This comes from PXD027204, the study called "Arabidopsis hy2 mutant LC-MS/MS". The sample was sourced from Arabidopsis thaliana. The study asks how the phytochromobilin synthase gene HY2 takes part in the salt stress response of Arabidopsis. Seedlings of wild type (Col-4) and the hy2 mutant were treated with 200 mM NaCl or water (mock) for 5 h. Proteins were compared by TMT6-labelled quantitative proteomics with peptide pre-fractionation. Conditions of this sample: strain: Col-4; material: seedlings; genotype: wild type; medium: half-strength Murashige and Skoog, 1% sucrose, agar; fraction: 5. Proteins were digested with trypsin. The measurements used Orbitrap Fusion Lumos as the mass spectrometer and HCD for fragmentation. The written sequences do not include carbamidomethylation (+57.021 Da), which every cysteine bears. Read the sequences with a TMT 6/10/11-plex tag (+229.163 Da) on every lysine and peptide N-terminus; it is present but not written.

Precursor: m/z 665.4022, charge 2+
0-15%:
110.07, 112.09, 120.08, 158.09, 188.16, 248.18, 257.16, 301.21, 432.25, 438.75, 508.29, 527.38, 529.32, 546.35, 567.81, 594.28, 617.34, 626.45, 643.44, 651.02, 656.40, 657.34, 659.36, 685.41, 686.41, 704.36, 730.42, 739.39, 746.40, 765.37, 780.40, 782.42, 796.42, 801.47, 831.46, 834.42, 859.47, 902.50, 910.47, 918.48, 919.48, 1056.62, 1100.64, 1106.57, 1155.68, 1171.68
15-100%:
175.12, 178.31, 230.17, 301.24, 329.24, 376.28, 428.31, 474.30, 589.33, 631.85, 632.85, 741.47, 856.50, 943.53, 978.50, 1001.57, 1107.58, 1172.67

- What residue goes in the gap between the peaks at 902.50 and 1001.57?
  The gap amounts to 99.07; the matching residue is valine (V) at residue mass 99.07.

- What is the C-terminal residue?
  Arginine [R].

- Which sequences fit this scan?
  VVVVDDSIVR
Assignment confidence: firm

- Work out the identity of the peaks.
  imm(R-NH3): 112.09
y1-NH3: 158.09
y1: 175.12
cleaved tag: 230.17
y2-NH3: 257.16
a1: 301.24
b1: 329.24
b2: 428.31
y4: 474.30
b3: 527.38
y5: 589.33
b4: 626.45
precursor-H2O²⁺: 656.40
y6: 704.36
b5: 741.47
b6: 856.50
y8: 902.50
b7: 943.53
y9: 1001.57
b8: 1056.62
b9: 1155.68

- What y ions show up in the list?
  y1, y4, y5, y6, y8 and y9.

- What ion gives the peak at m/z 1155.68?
  The peak at m/z 1155.68 is the ion b9, which here means the first 9 residues (VVVVDDSIV), charge 1+.

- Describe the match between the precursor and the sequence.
  Taking 665.4006 as the calculated m/z, the error equals +2.4 ppm.

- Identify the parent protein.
  Amidophosphoribosyltransferase 1, chloroplastic (ASE1, Q9SI61), residues 432 to 441 (not unique: other genes encoding it, 7).